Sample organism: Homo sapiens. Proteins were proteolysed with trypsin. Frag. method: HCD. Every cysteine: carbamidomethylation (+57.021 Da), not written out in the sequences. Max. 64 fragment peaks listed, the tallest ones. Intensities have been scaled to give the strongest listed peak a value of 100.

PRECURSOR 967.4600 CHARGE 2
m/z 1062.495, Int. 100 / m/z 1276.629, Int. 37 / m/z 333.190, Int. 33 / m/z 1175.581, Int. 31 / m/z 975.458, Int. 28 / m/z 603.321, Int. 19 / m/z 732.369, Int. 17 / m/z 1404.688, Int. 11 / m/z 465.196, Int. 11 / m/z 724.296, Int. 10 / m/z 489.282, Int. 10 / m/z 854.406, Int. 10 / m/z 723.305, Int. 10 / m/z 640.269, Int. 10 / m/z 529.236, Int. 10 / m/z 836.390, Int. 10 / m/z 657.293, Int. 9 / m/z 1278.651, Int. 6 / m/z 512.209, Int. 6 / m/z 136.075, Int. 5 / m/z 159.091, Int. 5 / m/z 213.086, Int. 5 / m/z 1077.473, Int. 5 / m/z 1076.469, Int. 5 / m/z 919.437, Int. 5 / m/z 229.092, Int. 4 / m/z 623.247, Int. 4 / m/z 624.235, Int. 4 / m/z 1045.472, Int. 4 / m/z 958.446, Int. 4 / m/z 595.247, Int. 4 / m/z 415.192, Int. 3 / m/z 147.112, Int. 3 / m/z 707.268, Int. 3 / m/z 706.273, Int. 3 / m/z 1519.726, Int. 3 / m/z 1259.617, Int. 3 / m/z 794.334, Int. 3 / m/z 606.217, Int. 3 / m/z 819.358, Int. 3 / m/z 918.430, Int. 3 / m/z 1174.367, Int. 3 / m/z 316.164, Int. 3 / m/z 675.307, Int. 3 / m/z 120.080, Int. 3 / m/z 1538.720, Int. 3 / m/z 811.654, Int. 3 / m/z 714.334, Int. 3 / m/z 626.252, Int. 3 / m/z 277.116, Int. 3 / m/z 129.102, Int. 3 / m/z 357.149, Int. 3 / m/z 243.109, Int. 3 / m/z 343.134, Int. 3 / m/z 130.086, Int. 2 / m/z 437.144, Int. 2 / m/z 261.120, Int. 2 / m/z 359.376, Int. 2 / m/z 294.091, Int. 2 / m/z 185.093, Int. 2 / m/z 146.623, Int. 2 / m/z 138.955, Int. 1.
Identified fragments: 147.112 [y1], 333.190 [y2], 489.282 [y4], 603.321 [y5], 732.369 [y6], 975.458 [y8], 1062.495 [y9], 1175.581 [y10], 1276.629 [y11], 1404.688 [y12], 415.192 [b4], 529.236 [b5], 657.293 [b6], 958.446 [b9], 129.102 [y1-H2O], 130.086 [y1-NH3], 316.164 [y2-NH3], 1045.472 [y9-NH3], 1259.617 [y11-NH3], 512.209 [b5-NH3], 640.269 [b6-NH3], 854.406 [b8-NH3], 229.092 [int. NN], 243.109 [int. NQ], 343.134 [int. NNN], 357.149 [int. NNQ], 159.091 [Imm-W]
Sequence: VSNNNQTISGWENGVWK selected as M+1
Assignment confidence: high, 90%
Next best: n/a
Monoisotopic mass: 1931.9126 Da | Matched intensity: 72% | Cleavages seen: 11 of 16 | Protein: Peptide-N(4)-(N-acetyl-beta-glucosaminyl)asparagine amidase (NGLY1, Q96IV0) | Measured neutral mass: 1932.905 Da (M+1 peak) | Stretches of unproven order: V1-N4, G10-W11, G14-V15